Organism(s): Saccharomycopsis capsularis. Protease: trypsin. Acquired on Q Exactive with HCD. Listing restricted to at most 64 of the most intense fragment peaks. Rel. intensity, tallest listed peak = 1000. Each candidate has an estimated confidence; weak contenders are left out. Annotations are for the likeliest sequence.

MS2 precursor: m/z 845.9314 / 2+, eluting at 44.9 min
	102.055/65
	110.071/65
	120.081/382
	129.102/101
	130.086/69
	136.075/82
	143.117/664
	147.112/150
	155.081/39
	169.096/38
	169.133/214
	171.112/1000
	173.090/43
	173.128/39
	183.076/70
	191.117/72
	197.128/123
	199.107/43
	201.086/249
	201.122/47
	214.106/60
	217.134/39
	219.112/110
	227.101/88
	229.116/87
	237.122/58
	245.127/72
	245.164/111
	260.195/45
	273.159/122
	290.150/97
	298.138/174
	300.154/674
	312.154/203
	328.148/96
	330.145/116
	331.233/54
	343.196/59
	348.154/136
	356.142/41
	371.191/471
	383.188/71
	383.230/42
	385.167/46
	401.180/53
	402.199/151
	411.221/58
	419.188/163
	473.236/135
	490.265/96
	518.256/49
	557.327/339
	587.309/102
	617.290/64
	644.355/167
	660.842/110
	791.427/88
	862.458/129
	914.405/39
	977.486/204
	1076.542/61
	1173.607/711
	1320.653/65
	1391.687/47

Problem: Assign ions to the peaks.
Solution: y1+ = 147.112 | y2+ = 260.195 | y3+ = 331.233 | y5+ = 557.327 | y6+ = 644.355 | y7+ = 791.427 | y8+ = 862.458 | y9+ = 977.486 | y11+ = 1173.607 | y11++ = 587.309 | y12++ = 660.842 | b2+ = 171.112 | b3+ = 300.154 | b4+ = 371.191 | b5+ = 518.256 | y1-H2O+ = 129.102 | y1-NH3+ = 130.086 | a2+ = 143.117 | a4+ = 343.196 | a5+ = 490.265 | int. PV-CO = 169.133 | int. EA-CO = 173.090 | int. EA-H2O = 183.076 | int. AF-CO = 191.117 | int. PV = 197.128 | int. PE-CO = 199.107 | int. EA = 201.086 | int. VE-CO = 201.122 | int. FP-CO = 217.134 | int. AF = 219.112 | int. PE = 227.101 | int. VE = 229.116 | int. FP = 245.127 | int. PEA = 298.138 | int. PVD = 312.154 | int. EAF-H2O = 330.145 | int. EAF = 348.154 | int. PVDA = 383.188 | int. SPEA = 385.167 | int. PEAI = 411.221 | int. PVDAFS = 617.290 | imm E = 102.055 | imm F = 120.081

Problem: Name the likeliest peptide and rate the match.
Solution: AVEAFPVDAFSPEAIK 99%

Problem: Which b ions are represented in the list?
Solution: b2, b3, b4 and b5.

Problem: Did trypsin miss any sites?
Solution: No, none.

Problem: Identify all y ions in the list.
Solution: y1, y2, y3, y5, y6, y7, y8, y9, y11 and y12.